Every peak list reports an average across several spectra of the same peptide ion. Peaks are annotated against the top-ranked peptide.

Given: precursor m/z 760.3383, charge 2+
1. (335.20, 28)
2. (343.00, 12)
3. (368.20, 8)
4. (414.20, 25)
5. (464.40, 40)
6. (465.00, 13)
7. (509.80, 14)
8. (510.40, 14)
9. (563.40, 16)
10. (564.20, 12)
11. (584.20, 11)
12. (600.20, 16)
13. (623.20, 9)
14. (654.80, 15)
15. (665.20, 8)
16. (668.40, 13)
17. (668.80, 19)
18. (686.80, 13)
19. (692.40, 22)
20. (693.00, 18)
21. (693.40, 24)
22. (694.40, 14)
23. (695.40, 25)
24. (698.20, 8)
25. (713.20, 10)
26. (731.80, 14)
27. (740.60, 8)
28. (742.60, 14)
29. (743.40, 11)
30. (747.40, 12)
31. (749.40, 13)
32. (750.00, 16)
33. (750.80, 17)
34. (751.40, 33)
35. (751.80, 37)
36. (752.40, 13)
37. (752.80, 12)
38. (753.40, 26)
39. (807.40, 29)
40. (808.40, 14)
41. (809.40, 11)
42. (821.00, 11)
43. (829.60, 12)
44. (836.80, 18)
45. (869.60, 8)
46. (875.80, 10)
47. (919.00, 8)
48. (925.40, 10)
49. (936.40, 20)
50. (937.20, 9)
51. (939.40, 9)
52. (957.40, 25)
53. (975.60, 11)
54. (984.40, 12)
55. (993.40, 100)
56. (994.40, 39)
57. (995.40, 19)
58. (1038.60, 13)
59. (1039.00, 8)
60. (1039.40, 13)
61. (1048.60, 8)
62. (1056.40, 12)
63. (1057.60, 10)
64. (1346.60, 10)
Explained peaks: 335.20 = y2 +C(cam)R | 464.40 = y3 +E | 563.40 = y4 +V | 692.40 = y5 +E | 807.40 = y6 +D | 936.40 = y7 +E | 993.40 = y8 +G | 668.40 = y11 2+ +NDL | 414.20 = b4 | 584.20 = b6 +LG | 957.40 = b9 +EDE | 1056.40 = b10 +V | 510.40 = b5-NH3 | 695.40 = b7-H2O | 939.40 = b9-H2O | 1038.60 = b10-H2O | 751.80 = prec-H2O 2+ | 808.40 = y6 13C | 994.40 = y8 13C | 1057.60 = b10 13C
Peptide call: AINDLGEDEVEC(cam)R
ID confidence: confident
Mods: carbamidomethylation on C12; Molecular formula: C60H98N18O26S; Calculated monoisotopic mass: 1518.6620 Da; Bonds covered: 9 of 12; Residues whose order the peaks leave open: A1-I2, N3-D4, C12-R13

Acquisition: The sample was prepared from Danio rerio. Fragmentation by CID. The fragment scans are low resolution (about ±0.5 m/z).